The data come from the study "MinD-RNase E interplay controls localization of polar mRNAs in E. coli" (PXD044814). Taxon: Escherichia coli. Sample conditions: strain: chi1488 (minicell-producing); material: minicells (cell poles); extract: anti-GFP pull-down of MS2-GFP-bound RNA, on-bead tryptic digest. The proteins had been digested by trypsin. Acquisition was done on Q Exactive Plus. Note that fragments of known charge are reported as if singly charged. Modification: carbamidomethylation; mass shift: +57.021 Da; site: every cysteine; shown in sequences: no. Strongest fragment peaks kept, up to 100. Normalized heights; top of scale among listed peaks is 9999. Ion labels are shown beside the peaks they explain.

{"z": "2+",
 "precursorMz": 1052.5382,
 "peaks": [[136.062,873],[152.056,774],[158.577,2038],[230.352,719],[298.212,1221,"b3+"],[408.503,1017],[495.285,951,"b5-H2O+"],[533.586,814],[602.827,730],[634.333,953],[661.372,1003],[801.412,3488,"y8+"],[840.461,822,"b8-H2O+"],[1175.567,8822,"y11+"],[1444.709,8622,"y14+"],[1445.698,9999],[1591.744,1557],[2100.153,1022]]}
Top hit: ALLSQFPTAPNYPQADGSVK, 0.90
Molecular formula: C95H146N24O30; Theoretical neutral mass: 2103.0637 Da; Precursor error: -0.9 ppm; Bonds covered: 4 of 19; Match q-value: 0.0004; Observed mass: 2103.062 Da; Residues whose order the peaks leave open: A1-L3, S4-F6, P7-A9, P10-Y12, P13-K20